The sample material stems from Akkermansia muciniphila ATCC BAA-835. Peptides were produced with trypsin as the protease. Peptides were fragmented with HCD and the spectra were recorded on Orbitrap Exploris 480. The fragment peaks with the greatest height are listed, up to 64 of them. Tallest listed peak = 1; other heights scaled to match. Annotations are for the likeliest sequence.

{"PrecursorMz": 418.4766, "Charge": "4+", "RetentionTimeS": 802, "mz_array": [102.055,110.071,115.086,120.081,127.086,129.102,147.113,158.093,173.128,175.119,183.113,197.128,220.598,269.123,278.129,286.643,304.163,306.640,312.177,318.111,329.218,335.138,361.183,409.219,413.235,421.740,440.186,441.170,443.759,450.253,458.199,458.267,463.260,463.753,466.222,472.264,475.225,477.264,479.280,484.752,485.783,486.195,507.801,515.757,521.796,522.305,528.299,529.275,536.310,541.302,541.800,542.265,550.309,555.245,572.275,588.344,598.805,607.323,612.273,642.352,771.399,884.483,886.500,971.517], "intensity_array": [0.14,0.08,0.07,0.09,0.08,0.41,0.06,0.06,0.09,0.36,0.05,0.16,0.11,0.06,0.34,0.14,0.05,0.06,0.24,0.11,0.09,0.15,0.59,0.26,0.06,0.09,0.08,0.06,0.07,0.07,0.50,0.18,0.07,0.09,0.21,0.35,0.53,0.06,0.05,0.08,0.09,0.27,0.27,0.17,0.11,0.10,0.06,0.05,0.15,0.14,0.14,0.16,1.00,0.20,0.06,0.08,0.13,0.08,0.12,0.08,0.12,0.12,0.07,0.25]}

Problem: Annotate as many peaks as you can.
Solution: {"175.119": "y1+", "304.163": "y2+", "361.183": "y3+", "475.225": "y4+", "572.275": "y5+", "286.643": "y5++", "607.323": "y11++", "329.218": "b3+", "421.740": "b7++", "472.264": "b8++", "521.796": "b9++", "550.309": "b10++", "158.093": "y1-NH3+", "458.199": "y4-NH3+", "278.129": "y5-NH3++", "612.273": "y6-NH3+", "306.640": "y6-NH3++", "484.752": "y9-NH3++", "542.265": "y10-NH3++", "598.805": "y11-NH3++", "463.260": "b8-H2O++", "463.753": "b8-NH3++", "541.302": "b10-H2O++", "541.800": "b10-NH3++", "269.123": "int(GPN)", "102.055": "E immonium"}

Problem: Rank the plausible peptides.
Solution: KSIELDRTVGPNGER
ID confidence: 99%

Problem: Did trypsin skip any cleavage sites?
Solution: Count: 2. Location: after K1 and R7.

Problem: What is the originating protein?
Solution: Type II and III secretion system protein (Amuc_1098, B2UR39), residues 312 to 326.

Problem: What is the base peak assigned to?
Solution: The ion b10++ gives the peak at m/z 550.309; it corresponds to the first 10 residues (KSIELDRTVG), charge 2+.

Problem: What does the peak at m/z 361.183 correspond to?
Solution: Assignment for m/z 361.183: y3+, i.e. the last 3 residues (GER), charge 1+.